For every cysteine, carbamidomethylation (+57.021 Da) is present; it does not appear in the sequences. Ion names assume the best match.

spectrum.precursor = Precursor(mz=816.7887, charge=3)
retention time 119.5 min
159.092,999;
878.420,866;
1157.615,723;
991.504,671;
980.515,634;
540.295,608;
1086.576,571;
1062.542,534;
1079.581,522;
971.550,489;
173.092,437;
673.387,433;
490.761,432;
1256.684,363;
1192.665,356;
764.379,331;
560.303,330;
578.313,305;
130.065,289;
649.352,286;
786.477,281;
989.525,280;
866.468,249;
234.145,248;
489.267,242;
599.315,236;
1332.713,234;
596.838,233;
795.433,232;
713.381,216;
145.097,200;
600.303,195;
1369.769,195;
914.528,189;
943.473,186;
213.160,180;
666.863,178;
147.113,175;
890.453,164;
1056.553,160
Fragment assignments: 147.113 (y1 +K), 489.267 (y4 +DVQ), 560.303 (y5 +A), 673.387 (y6 +L), 786.477 (y7 +I), 914.528 (y9 +GA), 971.550 (y10 +G), 1086.576 (y11 +D), 1157.615 (y12 +A), 1256.684 (y13 +V), 1369.769 (y14 +L), 599.315 (b5), 795.433 (b7 +PV), 866.468 (b8 +A), 980.515 (b9 +N), 490.761 (b9++), 1079.581 (b10 +V), 540.295 (b10++), 1192.665 (b11 +L), 596.838 (b11++), 213.160 (internal-VL)
Interpretation: IRDVDPVANVLVADGGAILADVQK
Confidence in the match: high, 99%
Mods: none
Intensity explained: 53%
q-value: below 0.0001
Stretches of unproven order: I1-D5, P6-V7, G16-A17, D21-Q23
Probably mixed in: TAVEAQLTELSGWALNDAGSSISK/3 at m/z 816.74, with 173.092 (b2), 234.145 (y2), 578.313 (y6), 649.352 (y7), 713.381 (b7), 764.379 (y8), 878.420 (y9), 943.473 (b9), 991.504 (y10), 1056.553 (b10), 1062.542 (y11)

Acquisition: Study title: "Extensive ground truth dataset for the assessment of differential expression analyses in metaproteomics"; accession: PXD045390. Digest: trypsin. Recorded with HCD fragmentation (instrument: Orbitrap Exploris 480).